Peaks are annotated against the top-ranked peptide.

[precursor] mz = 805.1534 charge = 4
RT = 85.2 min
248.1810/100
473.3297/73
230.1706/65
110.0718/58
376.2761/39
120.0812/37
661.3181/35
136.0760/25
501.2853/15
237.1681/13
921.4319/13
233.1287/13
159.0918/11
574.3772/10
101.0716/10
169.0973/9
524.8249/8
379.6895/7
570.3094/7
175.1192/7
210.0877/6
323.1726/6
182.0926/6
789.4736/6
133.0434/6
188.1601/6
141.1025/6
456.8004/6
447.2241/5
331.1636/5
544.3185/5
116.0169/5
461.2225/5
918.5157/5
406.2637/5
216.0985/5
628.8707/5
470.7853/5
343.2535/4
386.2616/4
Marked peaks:
- 376.2761: y1+ +K[+229.1629]
- 473.3297: y2+ +P
- 237.1681: y2++
- 574.3772: y3+ +T
- 789.4736: y5+ +SQ
- 918.5157: y6+ +E
- 386.2616: b2+ +[+229.1629]-GV
- 501.2853: b3+ +D
- 661.3181: b4+ +C[+57.0215]
- 921.4319: b6+ +PY
- 216.0985: internal SQ
- 101.0716: Q immonium
- 110.0718: H immonium
- 120.0812: F immonium
- 133.0434: C(cam) immonium
- 136.0760: Y immonium
- 159.0918: W immonium
- 230.1706: tag ion
Leading candidate: [+229.1629]-GVDC[+57.0215]PYLATYM[+15.9949]DWHFVVESQTPK[+229.1629] 85%
Molecular formula: C141[13C]8H219N31[15N]2O42S2
Calculated monoisotopic mass: 3216.5666 Da
Bond coverage: 9 of 22
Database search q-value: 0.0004
Neutral mass: 3216.584 Da
Stretches of unproven order: G1-V2, P5-Y6, L7-V17, S19-Q20

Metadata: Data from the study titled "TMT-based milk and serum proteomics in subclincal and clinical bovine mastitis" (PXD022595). This sample is of Bos taurus origin. Recorded for this sample: material: serum. The protease used was trypsin. Tandem mass spectra were obtained on Q Exactive.